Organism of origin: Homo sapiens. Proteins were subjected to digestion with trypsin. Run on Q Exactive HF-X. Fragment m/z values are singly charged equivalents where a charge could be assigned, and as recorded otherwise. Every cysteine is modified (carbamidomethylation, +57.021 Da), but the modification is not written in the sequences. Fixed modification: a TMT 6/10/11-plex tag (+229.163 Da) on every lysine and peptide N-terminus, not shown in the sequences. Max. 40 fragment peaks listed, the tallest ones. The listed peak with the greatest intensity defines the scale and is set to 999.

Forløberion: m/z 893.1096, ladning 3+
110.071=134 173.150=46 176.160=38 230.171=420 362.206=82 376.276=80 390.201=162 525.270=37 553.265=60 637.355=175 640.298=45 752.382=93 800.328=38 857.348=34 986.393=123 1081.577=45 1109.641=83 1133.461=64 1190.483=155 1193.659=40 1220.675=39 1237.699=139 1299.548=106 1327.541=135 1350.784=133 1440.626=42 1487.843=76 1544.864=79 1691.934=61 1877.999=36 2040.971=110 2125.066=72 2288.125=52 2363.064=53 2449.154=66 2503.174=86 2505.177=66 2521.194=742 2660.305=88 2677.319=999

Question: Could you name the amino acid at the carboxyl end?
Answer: It is lysine (K).

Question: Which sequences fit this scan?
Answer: CYSCGEFGHIQKDCTK
Probability: 99%

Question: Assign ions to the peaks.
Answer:
110.071	imm H
230.171	cleaved tag
362.206	a1
376.276	y1
390.201	b1
525.270	a2
553.265	b2
637.355	y3
640.298	b3
752.382	y4
800.328	b4
857.348	b5
986.393	b6
1109.641	y5
1133.461	b7
1190.483	b8
1220.675	y6-NH3
1237.699	y6
1299.548	a9
1327.541	b9
1350.784	y7
1440.626	b10
1487.843	y8
1544.864	y9
1691.934	y10
1877.999	y12
2040.971	b13
2125.066	y14
2288.125	y15
2677.319	precursor

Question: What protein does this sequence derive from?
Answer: CCHC-type zinc finger nucleic acid binding protein (CNBP, P62633), residues 119 to 134.

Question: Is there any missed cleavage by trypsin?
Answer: 1, C-terminal to K12.

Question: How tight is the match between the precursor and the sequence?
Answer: Theoretical m/z 893.1095; mass error +0.1 ppm.